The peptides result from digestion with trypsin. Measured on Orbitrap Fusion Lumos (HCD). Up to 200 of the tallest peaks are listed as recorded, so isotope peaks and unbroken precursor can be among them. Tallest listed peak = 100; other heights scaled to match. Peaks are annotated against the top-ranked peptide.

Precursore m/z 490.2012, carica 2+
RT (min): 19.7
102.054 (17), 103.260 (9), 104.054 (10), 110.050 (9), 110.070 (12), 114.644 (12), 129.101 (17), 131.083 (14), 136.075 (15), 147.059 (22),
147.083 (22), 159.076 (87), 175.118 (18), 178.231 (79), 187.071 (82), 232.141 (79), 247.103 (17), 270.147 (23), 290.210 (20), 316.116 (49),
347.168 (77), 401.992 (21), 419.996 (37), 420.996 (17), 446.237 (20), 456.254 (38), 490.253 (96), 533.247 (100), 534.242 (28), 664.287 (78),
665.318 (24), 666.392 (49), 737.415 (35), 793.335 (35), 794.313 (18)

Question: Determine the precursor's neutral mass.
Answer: With 1.00728 as the proton mass, (m/z − 1.00728) × 2 = 978.388 Da.

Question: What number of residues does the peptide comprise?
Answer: Number of residues: 8.

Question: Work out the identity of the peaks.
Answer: y(1) (175.118); y(2) (232.141); y(3) (347.168); y(4) (533.247); y(5) (664.287); y(6) (793.335); b(2) (187.071); b(3) (316.116); a(2) (159.076); immonium E (102.054); immonium M (104.054)

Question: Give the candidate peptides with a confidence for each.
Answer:
1) DAEMWN[+0.9840]GR: 99%

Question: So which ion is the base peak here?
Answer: The ion y(4) gives the peak at m/z 533.247; it corresponds to the last 4 residues (WNGR), charge 1+.

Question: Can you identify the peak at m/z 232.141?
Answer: The peak at m/z 232.141 comes from y(2), that is, the last 2 residues (GR), charge 1+.